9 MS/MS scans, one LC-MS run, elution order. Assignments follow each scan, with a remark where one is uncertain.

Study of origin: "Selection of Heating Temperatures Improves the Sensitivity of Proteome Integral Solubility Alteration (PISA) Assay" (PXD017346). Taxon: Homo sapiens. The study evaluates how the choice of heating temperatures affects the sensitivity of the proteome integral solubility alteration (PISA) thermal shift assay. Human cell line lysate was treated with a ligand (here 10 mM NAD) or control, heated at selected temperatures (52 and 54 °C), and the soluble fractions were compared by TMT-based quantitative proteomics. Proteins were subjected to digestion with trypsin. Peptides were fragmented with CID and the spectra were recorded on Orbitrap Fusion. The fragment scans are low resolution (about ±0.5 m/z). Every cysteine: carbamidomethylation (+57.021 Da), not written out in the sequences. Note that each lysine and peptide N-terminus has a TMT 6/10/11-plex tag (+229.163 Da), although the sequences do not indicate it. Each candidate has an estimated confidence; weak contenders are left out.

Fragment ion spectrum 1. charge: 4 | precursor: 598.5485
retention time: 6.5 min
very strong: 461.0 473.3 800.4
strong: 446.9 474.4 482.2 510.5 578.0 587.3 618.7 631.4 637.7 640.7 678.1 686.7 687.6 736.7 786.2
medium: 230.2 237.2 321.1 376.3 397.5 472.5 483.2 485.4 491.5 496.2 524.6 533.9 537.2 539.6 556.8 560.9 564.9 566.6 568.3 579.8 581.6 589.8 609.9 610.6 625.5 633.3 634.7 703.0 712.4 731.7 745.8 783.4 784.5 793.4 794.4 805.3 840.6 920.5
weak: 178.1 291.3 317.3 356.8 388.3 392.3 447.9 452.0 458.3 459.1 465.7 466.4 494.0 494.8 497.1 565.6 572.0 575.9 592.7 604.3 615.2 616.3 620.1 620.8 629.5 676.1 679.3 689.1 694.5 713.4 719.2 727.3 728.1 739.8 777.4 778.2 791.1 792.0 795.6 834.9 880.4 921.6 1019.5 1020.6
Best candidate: HDVMAHVHTFGHCCPK
ID confidence: confident, 99%
Annotated peaks: 376.3 [y1]; 397.5 [y4²⁺]; 461.0 [b6²⁺]; 473.3 [y2]; 474.4 [y2 M+1]; 482.2 [b2]; 483.2 [b2 M+1]; 491.5 [y10³⁺]; 510.5 [b7²⁺]; 533.9 [b12³⁺]; 537.2 [y11³⁺]; 560.9 [y12³⁺]; 587.3 [b13³⁺]; 618.7 [y8²⁺]; 633.3 [y3]; 637.7 [y14³⁺]; 640.7 [b14³⁺]; 686.7 [y9²⁺]; 712.4 [b4]; 713.4 [b4 M+1]; 731.7 [b11²⁺]; 736.7 [y10²⁺]; 783.4 [b5]; 784.5 [b5 M+1]; 793.4 [y4]; 794.4 [y4 M+1]; 800.4 [b12²⁺]; 805.3 [y11²⁺]; 920.5 [b6]; 921.6 [b6 M+1]; 1019.5 [b7]; 1020.6 [b7 M+1]

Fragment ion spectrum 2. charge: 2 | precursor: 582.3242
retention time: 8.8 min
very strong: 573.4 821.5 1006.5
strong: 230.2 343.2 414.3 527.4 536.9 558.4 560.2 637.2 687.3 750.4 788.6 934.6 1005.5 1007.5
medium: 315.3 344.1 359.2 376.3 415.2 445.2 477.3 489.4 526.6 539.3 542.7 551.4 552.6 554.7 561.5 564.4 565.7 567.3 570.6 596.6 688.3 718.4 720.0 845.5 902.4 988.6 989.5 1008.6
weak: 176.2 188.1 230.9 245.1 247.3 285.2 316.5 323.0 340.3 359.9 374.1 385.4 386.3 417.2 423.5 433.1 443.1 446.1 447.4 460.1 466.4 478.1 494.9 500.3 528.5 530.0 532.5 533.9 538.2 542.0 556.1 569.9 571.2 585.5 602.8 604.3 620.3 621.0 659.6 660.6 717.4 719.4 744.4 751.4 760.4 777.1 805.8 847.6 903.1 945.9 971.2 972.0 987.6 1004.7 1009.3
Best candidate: LAICTGGSR
ID confidence: confident, 99%
Annotated peaks: 315.3 [a1]; 343.2 [b1]; 359.2 [y4-NH3]; 376.3 [y4]; 386.3 [a2]; 414.3 [b2]; 415.2 [b2 M+1]; 477.3 [y5]; 527.4 [b3]; 528.5 [b3 M+1]; 573.4 [p-H2O²⁺]; 620.3 [y6-NH3]; 637.2 [y6]; 687.3 [b4]; 688.3 [b4 M+1]; 750.4 [y7]; 751.4 [y7 M+1]; 788.6 [b5]; 821.5 [y8]; 845.5 [b6]; 902.4 [b7]; 989.5 [b8]

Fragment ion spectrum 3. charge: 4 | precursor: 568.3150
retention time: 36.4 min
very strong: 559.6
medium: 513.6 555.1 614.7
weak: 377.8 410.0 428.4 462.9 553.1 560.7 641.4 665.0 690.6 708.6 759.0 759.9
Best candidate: GLLGALTSTPYSPTQHLER
ID confidence: probable, 90%
Annotated peaks: 428.4 [b7²⁺]; 513.6 [b9-H2O²⁺ or b3]; 614.7 [y10²⁺]; 641.4 [b5]; 665.0 [y11²⁺]; 708.6 [y12²⁺]; 759.0 [y13²⁺]

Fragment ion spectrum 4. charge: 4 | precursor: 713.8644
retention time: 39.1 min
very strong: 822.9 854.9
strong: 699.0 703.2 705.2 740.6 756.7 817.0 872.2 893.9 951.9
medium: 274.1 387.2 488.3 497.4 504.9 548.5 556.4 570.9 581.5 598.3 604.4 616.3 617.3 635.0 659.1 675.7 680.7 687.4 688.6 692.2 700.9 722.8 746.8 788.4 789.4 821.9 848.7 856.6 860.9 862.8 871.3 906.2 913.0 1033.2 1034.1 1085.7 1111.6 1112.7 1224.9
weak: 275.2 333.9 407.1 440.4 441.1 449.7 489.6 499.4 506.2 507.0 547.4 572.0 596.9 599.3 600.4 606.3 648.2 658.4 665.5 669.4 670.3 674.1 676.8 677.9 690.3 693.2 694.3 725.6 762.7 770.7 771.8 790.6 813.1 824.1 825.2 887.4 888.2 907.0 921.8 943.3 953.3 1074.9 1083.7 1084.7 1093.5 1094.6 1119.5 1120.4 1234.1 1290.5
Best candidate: VHTVMTLEQQDMVCYTAQTLVR
ID confidence: confident, 99%
Annotated peaks: 274.1 [y2]; 387.2 [y3]; 488.3 [y4]; 497.4 [b7-H2O²⁺]; 556.4 [y9²⁺]; 570.9 [b8²⁺]; 616.3 [y5]; 617.3 [y5 M+1]; 635.0 [b9²⁺]; 669.4 [y6-H2O]; 687.4 [y6]; 699.0 [b10²⁺]; 756.7 [b11²⁺]; 788.4 [y7]; 789.4 [y7 M+1]; 821.9 [b12²⁺]; 871.3 [b13²⁺]; 951.9 [b14²⁺]; 1033.2 [b15²⁺]; 1093.5 [y9-H2O]; 1111.6 [y9]; 1112.7 [y9 M+1]

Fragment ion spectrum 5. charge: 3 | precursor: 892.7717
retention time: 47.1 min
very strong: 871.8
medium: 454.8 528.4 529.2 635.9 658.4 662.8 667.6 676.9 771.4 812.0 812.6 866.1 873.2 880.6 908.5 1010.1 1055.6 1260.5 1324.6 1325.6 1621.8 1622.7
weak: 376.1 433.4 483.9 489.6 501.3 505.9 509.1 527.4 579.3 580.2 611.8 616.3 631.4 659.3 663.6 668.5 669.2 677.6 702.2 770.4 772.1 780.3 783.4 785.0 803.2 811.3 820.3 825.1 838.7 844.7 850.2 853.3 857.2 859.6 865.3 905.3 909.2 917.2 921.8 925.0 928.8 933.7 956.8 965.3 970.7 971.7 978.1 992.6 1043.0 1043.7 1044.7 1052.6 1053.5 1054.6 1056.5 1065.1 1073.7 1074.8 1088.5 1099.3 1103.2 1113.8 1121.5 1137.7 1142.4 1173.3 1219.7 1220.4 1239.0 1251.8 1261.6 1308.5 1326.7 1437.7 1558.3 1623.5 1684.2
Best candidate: LADELHM(ox)PSLPEM(ox)MFGDNVLR
ID confidence: possible, 55%
Competing matches: LADELHM(ox)PSLPEMM(ox)FGDNVLR, possible, 40%
Annotated peaks under the best match: 454.8 [b6²⁺]; 528.4 [b7²⁺]; 616.3 [y5]; 658.4 [b4]; 659.3 [b4 M+1]; 662.8 [y11²⁺]; 676.9 [b10²⁺]; 771.4 [b5]; 908.5 [b6]; 1010.1 [y17²⁺]; 1055.6 [b7]; 1056.5 [b7 M+1]; 1088.5 [b17²⁺]; 1251.8 [b20²⁺]; 1324.6 [y11]; 1325.6 [y11 M+1]; 1437.7 [y12]; 1621.8 [y14]; 1622.7 [y14 M+1]

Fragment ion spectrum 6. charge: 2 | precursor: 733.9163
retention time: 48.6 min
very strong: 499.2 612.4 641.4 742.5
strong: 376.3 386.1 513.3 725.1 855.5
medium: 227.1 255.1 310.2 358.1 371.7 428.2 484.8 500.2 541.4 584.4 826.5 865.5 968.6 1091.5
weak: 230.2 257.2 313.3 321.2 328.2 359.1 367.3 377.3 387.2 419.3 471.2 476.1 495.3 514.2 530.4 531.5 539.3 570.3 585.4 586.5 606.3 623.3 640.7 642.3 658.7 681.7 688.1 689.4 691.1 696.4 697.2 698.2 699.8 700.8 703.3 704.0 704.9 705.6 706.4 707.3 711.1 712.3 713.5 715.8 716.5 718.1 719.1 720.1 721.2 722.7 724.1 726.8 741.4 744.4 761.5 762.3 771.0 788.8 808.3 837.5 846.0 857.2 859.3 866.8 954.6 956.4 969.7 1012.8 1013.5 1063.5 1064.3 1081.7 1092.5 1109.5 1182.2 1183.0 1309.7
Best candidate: RPEIGGELGGPR
ID confidence: possible, 60%
Annotated peaks: 371.7 [y8²⁺]; 386.1 [y4 or b1]; 428.2 [y9²⁺]; 484.8 [b7²⁺]; 499.2 [y5]; 500.2 [y5 M+1]; 541.4 [y11²⁺ or b8²⁺]; 584.4 [a3]; 612.4 [b3]; 725.1 [p-H2O²⁺]; 742.5 [y8]; 837.5 [y9-H2O]; 855.5 [y9]; 968.6 [b7]; 969.7 [b7 M+1]

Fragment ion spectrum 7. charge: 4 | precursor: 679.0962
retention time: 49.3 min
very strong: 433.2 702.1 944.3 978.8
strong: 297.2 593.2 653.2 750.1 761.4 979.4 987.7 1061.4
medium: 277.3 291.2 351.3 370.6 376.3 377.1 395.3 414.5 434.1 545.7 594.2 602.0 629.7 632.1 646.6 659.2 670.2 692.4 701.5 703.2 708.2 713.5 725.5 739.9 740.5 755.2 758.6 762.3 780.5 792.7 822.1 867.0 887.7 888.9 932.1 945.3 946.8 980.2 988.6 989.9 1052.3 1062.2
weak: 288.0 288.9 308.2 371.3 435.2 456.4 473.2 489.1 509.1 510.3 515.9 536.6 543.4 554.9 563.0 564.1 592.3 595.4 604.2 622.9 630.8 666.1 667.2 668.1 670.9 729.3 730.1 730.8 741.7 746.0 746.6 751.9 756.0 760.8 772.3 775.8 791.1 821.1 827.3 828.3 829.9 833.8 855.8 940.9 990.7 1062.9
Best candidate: LCSSPVSM(ox)VHLADMLSFCGK
ID confidence: likely, 80%
Competing matches: LCSSPVSMVHLADM(ox)LSFCGK, unlikely, 15%
Annotated peaks under the best match: 297.2 [y3²⁺]; 370.6 [y4²⁺]; 376.3 [y1]; 414.5 [y5²⁺]; 433.2 [y2]; 434.1 [y2 M+1]; 593.2 [y3]; 594.2 [y3 M+1]; 740.5 [y4]; 822.1 [b13²⁺]; 827.3 [y5]; 887.7 [b14²⁺]; 944.3 [b15²⁺]; 978.8 [b16-H2O²⁺]; 987.7 [b16²⁺]; 1052.3 [b17-H2O²⁺]; 1061.4 [b17²⁺]

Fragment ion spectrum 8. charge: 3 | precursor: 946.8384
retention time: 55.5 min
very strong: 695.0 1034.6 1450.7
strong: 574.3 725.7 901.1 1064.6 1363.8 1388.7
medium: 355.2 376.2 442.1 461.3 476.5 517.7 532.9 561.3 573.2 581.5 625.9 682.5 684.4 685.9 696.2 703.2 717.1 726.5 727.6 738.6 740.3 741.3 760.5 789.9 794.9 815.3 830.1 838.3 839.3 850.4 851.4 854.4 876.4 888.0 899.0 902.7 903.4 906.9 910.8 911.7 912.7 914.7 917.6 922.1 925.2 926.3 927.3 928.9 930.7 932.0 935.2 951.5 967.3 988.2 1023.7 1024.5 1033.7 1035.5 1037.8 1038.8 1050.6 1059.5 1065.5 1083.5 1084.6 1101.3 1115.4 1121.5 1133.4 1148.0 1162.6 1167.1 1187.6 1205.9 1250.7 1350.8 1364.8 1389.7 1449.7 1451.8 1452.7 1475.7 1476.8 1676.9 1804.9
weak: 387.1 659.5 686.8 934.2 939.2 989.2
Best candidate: YMNSLLIGELSPEQPSFEPTK
ID confidence: confident, 99%
Annotated peaks: 376.2 [y1]; 476.5 [b6²⁺]; 532.9 [b7²⁺]; 574.3 [y3]; 625.9 [b9²⁺]; 682.5 [b10²⁺]; 685.9 [y10-H2O²⁺]; 695.0 [y10²⁺]; 717.1 [b11-H2O²⁺]; 725.7 [b11²⁺]; 738.6 [y11²⁺]; 794.9 [y12²⁺]; 830.1 [b13-H2O²⁺]; 838.3 [b5]; 839.3 [b5 M+1]; 888.0 [y14²⁺]; 951.5 [b6 or b15²⁺]; 1034.6 [y7]; 1035.5 [y7 M+1]; 1059.5 [b17-H2O²⁺]; 1064.6 [b7]; 1065.5 [b7 M+1]; 1101.3 [y18²⁺]; 1121.5 [b8]; 1133.4 [b18²⁺]; 1162.6 [y8]; 1250.7 [b9]; 1363.8 [b10]; 1364.8 [b10 M+1]; 1388.7 [y10]; 1389.7 [y10 M+1]; 1450.7 [b11]; 1451.8 [b11 M+1]; 1475.7 [y11]; 1476.8 [y11 M+1]; 1676.9 [b13]; 1804.9 [b14]

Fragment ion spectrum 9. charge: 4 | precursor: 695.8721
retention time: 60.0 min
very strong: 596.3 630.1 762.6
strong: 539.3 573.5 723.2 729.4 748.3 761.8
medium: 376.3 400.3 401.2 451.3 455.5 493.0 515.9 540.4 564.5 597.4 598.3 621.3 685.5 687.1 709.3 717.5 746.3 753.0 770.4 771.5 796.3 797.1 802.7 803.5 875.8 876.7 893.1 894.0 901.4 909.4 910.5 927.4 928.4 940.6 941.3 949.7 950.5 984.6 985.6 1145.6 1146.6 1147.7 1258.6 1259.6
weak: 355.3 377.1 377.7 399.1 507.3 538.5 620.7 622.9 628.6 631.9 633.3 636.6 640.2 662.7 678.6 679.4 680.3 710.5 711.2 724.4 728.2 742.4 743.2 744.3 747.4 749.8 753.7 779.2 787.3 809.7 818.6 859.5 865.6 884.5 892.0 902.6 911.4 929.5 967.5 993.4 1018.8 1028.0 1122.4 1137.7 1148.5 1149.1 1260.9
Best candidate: AVPTGDMEDLPCGLVLSSIGYK
ID confidence: confident, 99%
Annotated peaks: 376.3 [y1]; 377.1 [y1 M+1]; 400.3 [b2]; 401.2 [b2 M+1]; 515.9 [b8²⁺]; 539.3 [y2]; 540.4 [y2 M+1]; 573.5 [b9²⁺]; 596.3 [y3]; 597.4 [y3 M+1]; 709.3 [y4]; 710.5 [y4 M+1]; 761.8 [y12²⁺]; 770.4 [b6]; 771.5 [b6 M+1]; 818.6 [y13²⁺]; 893.1 [b15²⁺]; 901.4 [b7]; 902.6 [b7 M+1]; 940.6 [y15²⁺ or b16-H2O²⁺]; 949.7 [b16²⁺]; 1145.6 [b9]; 1258.6 [b10]